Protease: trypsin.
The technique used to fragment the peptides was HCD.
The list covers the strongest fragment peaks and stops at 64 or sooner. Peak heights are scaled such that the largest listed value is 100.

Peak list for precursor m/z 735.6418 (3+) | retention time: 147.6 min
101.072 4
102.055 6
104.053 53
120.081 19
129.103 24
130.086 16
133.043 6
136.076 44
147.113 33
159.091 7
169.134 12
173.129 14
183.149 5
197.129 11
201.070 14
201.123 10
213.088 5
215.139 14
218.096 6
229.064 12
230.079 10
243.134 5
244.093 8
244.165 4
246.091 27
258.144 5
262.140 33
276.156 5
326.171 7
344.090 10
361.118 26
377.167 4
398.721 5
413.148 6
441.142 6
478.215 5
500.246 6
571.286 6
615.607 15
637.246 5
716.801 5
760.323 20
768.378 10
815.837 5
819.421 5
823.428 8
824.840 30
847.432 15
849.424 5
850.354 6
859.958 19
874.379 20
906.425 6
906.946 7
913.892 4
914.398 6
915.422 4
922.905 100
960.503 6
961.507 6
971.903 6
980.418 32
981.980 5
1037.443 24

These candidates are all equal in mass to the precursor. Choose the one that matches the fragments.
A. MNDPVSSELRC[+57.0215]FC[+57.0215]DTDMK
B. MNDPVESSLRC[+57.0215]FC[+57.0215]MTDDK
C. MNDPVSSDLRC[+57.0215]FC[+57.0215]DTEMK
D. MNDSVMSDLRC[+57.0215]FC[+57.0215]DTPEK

B; MNDPVESSLRC[+57.0215]FC[+57.0215]MTDDK.

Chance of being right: 0.99
Labelled peaks: immonium E at 102.055 | immonium M at 104.053 | immonium F at 120.081 | y1-H2O at 129.103 | y1-NH3 at 130.086 | immonium C(cam) at 133.043 | y1 at 147.113 | internal PV-CO at 169.134 | internal SL-CO at 173.129 | internal PV at 197.129 | internal SL at 201.123 | internal DP at 213.088 | a2 at 218.096 | b2-NH3 at 229.064 | internal ND at 230.079 | b2 at 246.091 | y2 at 262.140 | internal PVE at 326.171 | b3-NH3 at 344.090 | b3 at 361.118 | y3 at 377.167 | b4-NH3 at 441.142 | y4 at 478.215 | y15+++ at 615.607 | y11++ at 716.801 | y12++ at 760.323 | y13-H2O++ at 815.837 | y13++ at 824.840 | y14++ at 874.379 | y15-H2O++ at 913.892 | y15-NH3++ at 914.398 | y15++ at 922.905 | y16-NH3++ at 971.903 | y16++ at 980.418 | y17++ at 1037.443